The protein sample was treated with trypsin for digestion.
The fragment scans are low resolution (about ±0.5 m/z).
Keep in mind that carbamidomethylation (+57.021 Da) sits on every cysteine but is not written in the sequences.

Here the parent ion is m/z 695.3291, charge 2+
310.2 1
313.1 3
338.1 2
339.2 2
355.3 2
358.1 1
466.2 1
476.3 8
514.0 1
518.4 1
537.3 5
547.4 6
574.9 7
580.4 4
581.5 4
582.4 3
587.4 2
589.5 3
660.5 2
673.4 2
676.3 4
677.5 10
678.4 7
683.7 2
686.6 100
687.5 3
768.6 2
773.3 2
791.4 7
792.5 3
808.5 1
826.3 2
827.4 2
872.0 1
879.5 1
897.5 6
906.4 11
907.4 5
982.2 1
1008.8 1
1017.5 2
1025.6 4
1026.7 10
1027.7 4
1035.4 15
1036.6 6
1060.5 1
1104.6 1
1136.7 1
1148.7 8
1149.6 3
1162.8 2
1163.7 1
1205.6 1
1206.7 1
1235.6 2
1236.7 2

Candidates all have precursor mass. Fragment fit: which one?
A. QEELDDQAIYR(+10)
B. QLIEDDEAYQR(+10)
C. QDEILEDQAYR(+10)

Selected: B, QLIEDDEAYQR(+10).

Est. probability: 99%
Peak assignments: 313.1 -> y2, 338.1 -> b3-NH3, 355.3 -> b3, 476.3 -> y3, 547.4 -> y4, 574.9 -> y9++, 676.3 -> y5, 686.6 -> precursor-H2O++, 791.4 -> y6, 792.5 -> y6 isotope, 897.5 -> b8-NH3, 906.4 -> y7, 907.4 -> y7 isotope, 1017.5 -> y8-H2O, 1035.4 -> y8, 1036.6 -> y8 isotope, 1148.7 -> y9, 1149.6 -> y9 isotope, 1205.6 -> b10, 1206.7 -> b10 isotope